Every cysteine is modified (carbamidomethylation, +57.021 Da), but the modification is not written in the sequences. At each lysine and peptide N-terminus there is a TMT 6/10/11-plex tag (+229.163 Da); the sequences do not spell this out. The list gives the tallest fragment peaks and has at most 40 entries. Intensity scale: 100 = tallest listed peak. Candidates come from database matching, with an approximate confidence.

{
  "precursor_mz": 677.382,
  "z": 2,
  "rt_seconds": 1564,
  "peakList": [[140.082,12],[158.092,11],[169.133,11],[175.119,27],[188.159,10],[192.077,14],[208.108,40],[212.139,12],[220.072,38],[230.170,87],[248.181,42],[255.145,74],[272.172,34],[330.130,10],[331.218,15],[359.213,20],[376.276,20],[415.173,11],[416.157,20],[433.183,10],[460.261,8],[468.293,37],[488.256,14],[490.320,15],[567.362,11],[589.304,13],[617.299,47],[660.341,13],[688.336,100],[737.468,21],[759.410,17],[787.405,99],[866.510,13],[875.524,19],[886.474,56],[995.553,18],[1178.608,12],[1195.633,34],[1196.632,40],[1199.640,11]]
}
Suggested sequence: EEEAVVPVPR, 99%
Molecular formula: C57[13C]4H101N14[15N]O19; Matched intensity: 67%; Bond coverage: 8 of 9; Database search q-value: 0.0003; Source protein: Nucleoporin 214 (Nup214, D4ACK1); Residues: 1074-1083
Peaks accounted for: 688.336 [b4], 787.405 [b5], 230.170 [intact tag], 255.145 [y2-NH3], 886.474 [b6], 617.299 [b3], 468.293 [y4], 272.172 [y2], 175.119 [y1], 737.468 [y7], 359.213 [b1], 995.553 [y9], 759.410 [a5], 331.218 [a1], 488.256 [b2], 866.510 [y8], 660.341 [a4], 589.304 [a3], 158.092 [y1-NH3], 567.362 [y5], 330.130 [int. EEA], 460.261 [a2]

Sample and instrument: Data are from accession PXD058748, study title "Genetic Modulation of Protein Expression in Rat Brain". Taxon: Rattus norvegicus. The peptides come from proteins digested with trypsin. MS2 spectra: HCD, acquired on Orbitrap Fusion.